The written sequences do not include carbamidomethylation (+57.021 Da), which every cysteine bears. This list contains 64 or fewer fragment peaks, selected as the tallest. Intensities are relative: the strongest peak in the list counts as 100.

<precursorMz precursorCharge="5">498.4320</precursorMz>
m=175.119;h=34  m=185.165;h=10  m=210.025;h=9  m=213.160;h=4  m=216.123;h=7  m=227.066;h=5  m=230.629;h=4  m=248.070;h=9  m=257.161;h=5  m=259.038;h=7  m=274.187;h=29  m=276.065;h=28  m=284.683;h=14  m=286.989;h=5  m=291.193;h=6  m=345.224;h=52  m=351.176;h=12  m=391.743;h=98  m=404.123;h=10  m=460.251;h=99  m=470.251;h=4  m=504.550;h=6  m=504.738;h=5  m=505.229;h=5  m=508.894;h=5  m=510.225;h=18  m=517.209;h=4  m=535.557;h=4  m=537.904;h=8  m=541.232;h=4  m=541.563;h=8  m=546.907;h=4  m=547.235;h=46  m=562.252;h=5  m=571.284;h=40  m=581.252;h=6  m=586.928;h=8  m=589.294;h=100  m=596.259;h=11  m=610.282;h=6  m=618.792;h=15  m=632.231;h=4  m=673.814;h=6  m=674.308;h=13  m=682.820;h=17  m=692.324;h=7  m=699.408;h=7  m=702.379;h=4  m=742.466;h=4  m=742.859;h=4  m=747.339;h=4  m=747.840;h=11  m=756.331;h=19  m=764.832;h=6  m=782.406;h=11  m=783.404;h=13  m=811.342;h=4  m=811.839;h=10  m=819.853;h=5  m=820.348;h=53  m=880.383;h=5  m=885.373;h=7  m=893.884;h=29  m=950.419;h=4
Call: DCQLN[Deamidated]AHKDHQYQFLEDAVR
P(correct): 85%
Could also be: DCQLNAHKDHQ[Deamidated]YQFLEDAVR (10%)
The fragments leave the site open.
Modifications: deamidation on N5; Monoisotopic mass: 2487.1237 Da; Mass error: -0.0 ppm; Bond coverage: 12 of 19; Neutral mass: 2487.124 Da; Stretches of unproven order: D1-C2, A6-Y12
Explained peaks, assuming the first:
| m/z | ion |
|---|---|
| 175.119 | y1 |
| 230.629 | y4^2+ |
| 248.070 | a2 |
| 257.161 | y2-17 |
| 274.187 | y2 |
| 276.065 | b2 |
| 345.224 | y3 |
| 404.123 | b3 |
| 460.251 | y4 |
| 504.550 | b12^3+ |
| 505.229 | int. FLED |
| 517.209 | b4 |
| 547.235 | b13^3+ |
| 571.284 | y5-18 |
| 589.294 | y5 |
| 596.259 | b14^3+ |
| 632.231 | b5 |
| 702.379 | y6 |
| 811.342 | b13-18^2+ |
| 811.839 | b13-17^2+ |
| 820.348 | b13^2+ |
| 885.373 | b14-17^2+ |
| 893.884 | b14^2+ |
| 950.419 | b15^2+ |

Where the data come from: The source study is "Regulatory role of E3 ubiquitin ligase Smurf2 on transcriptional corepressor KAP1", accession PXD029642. Material from Homo sapiens was analysed. The sample: strain: HEK293T; material: cells; genotype: FLAG-KAP1 overexpression. The sample was digested using trypsin. The spectra come from Q Exactive, and fragmentation was by HCD.